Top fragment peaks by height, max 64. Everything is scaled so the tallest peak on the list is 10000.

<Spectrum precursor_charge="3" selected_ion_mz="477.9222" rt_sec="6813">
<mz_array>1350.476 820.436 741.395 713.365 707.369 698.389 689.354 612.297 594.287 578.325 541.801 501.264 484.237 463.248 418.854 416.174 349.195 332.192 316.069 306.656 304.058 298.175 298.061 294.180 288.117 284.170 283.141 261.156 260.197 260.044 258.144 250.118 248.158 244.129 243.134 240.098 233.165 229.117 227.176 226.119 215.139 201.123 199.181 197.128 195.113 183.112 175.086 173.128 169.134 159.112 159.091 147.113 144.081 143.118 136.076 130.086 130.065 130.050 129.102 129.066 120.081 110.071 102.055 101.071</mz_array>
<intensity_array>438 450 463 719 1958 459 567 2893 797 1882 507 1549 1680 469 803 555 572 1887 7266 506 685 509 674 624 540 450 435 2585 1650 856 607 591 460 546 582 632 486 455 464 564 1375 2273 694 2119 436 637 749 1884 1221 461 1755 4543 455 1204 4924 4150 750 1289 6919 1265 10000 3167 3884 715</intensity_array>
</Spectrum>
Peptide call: PVTGEQIEVFANK
Assignment confidence: confident
Next best: none
Modified residues: none; Formula: C64H102N16O21; Bonds covered: 9 of 12; Protein's organism: Homo sapiens; Order not shown by the fragments: P1-V2, G4-E5, V9-F10
What each peak is: imm(Q) 101.07, imm(E) 102.06, imm(F) 120.08, y1-H2O 129.10, y1-NH3 130.09, y1 147.11, a2 169.13, b2 197.13, y2-NH3 244.13, internal VTG 258.14, y2 261.16, internal TGE 288.12, b3 298.18, y3 332.19, internal TGEQ 416.17, b5 484.24, y5 578.33, b6-H2O 594.29, b6 612.30, y6-H2O 689.35, y6 707.37

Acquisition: Species of origin: Homo sapiens. Conditions of this sample: material: colorectal tissue, microdissected cells (FFPE); clinical group: cancer. For digestion, trypsin was used. The method of fragmentation was HCD.